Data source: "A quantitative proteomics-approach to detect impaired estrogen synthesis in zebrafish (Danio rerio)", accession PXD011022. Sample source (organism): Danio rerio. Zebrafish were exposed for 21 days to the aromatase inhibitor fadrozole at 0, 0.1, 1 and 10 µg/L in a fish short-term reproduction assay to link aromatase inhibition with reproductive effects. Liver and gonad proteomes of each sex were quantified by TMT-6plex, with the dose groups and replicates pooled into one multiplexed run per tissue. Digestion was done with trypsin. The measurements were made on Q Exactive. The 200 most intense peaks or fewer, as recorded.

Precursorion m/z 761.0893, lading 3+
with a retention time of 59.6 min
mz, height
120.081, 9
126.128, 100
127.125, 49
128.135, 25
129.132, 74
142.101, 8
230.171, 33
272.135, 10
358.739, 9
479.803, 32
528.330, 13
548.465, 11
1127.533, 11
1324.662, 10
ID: (+229.16)-EK(+229.16)LEPVFQEYSALNR [90%]
Molecular formula: C98[13C]8H167N23[15N]2O30
Mass error: -2.6 ppm
Share of listed intensity explained: 93%
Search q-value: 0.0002
From protein: Apolipoprotein A-Ia (apoa1a, O42363)
Residues: 137-151
Species: Danio rerio
Observed mass: 2280.246 Da
Residues the ladder does not order: E1-K2, L3-E4, F7-R15
Annotated peaks: reporter ion (126.128); reporter ion (129.132); reporter ion (127.125); cleaved tag (230.171); b4(2+) (479.803); reporter ion (128.135); b5(2+) (528.330); y9 (1127.533); y2-NH3 (272.135); b2(2+) (358.739); F immonium (120.081)